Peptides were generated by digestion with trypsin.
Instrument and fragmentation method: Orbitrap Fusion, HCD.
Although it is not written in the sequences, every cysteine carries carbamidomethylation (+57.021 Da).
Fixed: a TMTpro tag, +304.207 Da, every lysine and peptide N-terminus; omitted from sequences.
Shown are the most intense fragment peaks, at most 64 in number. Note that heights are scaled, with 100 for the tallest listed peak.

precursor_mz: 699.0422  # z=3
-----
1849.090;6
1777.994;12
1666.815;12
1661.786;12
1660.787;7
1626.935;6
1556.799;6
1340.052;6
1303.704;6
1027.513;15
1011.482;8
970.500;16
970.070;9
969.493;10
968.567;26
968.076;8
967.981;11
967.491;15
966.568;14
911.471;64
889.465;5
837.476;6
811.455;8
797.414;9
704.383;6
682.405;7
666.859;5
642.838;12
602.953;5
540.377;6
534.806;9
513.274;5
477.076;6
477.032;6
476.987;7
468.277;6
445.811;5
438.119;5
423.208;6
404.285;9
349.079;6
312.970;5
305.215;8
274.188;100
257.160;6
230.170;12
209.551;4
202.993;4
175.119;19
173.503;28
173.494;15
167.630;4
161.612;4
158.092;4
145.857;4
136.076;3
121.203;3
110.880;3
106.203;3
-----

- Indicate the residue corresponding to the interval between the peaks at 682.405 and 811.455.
  Measured gap 129.050 versus residue mass 129.043: a match to glutamate (E).

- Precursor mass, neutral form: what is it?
  2094.105 Da, from (m/z − 1.00728) × 3.

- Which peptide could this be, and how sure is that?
  YTLETRPNQEGIDVR, probability 99%

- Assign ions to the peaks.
  immonium Y = 136.076, y1-NH3 = 158.092, y1 = 175.119, y2-NH3 = 257.160, y2 = 274.188, whole tag = 305.215, b1 = 468.277, b6++ = 534.806, y11++ = 642.838, b3 = 682.405, b9++ = 704.383, b11++ = 797.414, b4 = 811.455, b13++ = 911.471, y9 = 1027.513

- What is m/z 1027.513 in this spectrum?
  m/z 1027.513 is labelled y9, which refers to the last 9 residues (PNQEGIDVR), charge 1+.